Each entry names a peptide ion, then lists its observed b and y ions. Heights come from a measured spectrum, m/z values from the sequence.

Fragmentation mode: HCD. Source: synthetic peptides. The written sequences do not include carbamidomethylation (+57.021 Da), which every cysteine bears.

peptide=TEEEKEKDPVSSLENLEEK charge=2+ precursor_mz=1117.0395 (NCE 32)
231.098[20] b2
276.155[13] y2
360.140[13] b3
405.198[7] y3
489.183[20] b4
518.282[13] y4
632.325[20] y5
746.320[33] b6
761.368[13] y6
858.402[13] b15++
872.952[13] y15++
874.415[20] b7
937.473[13] y16++
961.484[13] y8
979.465[7] b17++
989.442[60] b8
1001.994[20] y17++
1043.987[13] b18++
1048.516[27] y9
1086.495[13] b9
1185.563[13] b10
1244.637[100] y11
1359.664[33] y12
1487.759[20] y13
1601.754[13] b14
1616.801[13] y14
1715.797[13] b15

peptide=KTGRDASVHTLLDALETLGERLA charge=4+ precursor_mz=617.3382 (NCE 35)
203.139[4] y2
329.698[5] y6++
359.240[5] y3
380.222[3] y7++
427.242[1] b12+++
465.584[14] b13+++
476.752[6] b9++
488.283[10] y4
489.263[12] b14+++
526.958[2] b15+++
527.275[9] b10++
545.304[100] y5
558.299[2] b5
569.972[1] b16+++
583.817[10] b11++
584.328[6] y16+++
603.655[3] b17+++
613.339[4] y17+++
640.359[9] b12++
658.388[22] y6
697.873[31] b13++
733.392[66] b14++
755.405[2] b21+++
759.436[20] y7
789.934[28] b15++
815.437[3] b8
854.455[17] b16++
888.479[8] y8
904.979[6] b17++
952.496[2] b9

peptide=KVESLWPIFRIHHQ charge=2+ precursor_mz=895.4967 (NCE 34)
147.076[12] y1
228.171[4] b2
284.135[28] y2
357.213[7] b3
421.194[10] y3
444.245[3] b4
524.296[4] y8++
534.278[3] y4
557.329[11] b5
617.336[4] y9++
690.379[6] y5
717.394[2] y11++
743.409[9] b6
753.933[2] b12++
781.915[3] y12++
822.462[7] b13++
831.449[4] y13++
837.448[7] y6
840.461[1] b7
950.532[6] y7
953.545[1] b8
1047.585[100] y8
1233.664[29] y9
1256.715[3] b10
1346.748[5] y10
1433.780[5] y11
1506.858[3] b12
1562.823[2] y12

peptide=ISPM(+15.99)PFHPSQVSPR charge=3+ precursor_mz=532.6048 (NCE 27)
201.123[31] b2
385.711[41] y7++
454.241[7] y8++
576.301[65] y10++
586.331[7] y5
649.819[14] y11++
698.346[100] y12++
741.862[24] y13++
770.416[14] y7
1151.596[7] y10

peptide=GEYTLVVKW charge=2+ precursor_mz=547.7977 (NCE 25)
187.071[57] b2
205.097[82] y1
333.192[92] y2
350.135[28] b3
432.261[55] y3
451.182[31] b4
454.766[44] y7++
531.329[81] y4
564.266[23] b5
644.413[87] y5
663.335[49] b6
745.461[88] y6
762.403[43] b7
890.498[20] b8
908.524[100] y7

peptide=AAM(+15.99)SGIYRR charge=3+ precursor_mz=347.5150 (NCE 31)
143.081[27] b2
175.119[74] y1
247.645[3] y3++
332.698[29] y5++
376.214[100] y6++
449.732[60] y7++
485.250[40] y8++
494.283[8] y3
664.389[5] y5
751.421[5] y6

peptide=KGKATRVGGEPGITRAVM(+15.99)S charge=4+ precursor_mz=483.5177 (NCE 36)
106.050[29] y1
186.124[8] b2
253.085[13] y2
314.219[3] b3
321.706[2] b6++
328.858[3] b10+++
352.154[1] y3
361.209[4] b11+++
371.240[1] b7++
380.216[2] b12+++
428.262[9] b9++
474.253[3] y9++
492.783[80] b10++
503.627[23] b15+++
527.306[52] b16+++
541.309[4] b11++
560.329[92] b17+++
569.820[100] b12++
579.292[3] y5
609.340[17] b18+++
626.362[6] b13++
680.340[24] y6
790.455[1] b16++
793.424[3] y7
839.989[2] b17++
850.445[4] y8
984.559[3] b10

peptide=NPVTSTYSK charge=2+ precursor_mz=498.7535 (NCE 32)
147.113[26] y1
212.103[15] b2
234.145[33] y2
311.171[17] b3
397.208[20] y3
441.732[39] y8++
498.256[60] y4
499.251[20] b5
585.288[42] y5
686.336[100] y6
785.404[41] y7
882.457[2] y8

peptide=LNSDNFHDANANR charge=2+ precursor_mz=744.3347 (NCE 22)
175.119[15] y1
228.134[14] b2
289.162[11] y2
315.166[4] b3
360.199[14] y3
430.193[17] b4
474.242[17] y4
529.742[34] y9++
544.236[6] b5
545.279[39] y5
587.255[14] y10++
630.771[100] y11++
660.306[51] y6
687.793[38] y12++
691.305[15] b6
797.365[68] y7
828.363[31] b7
943.390[25] b8
944.433[28] y8
1014.428[15] b9
1058.476[17] y9
1128.470[6] b10
1260.535[6] y11
1313.551[6] b12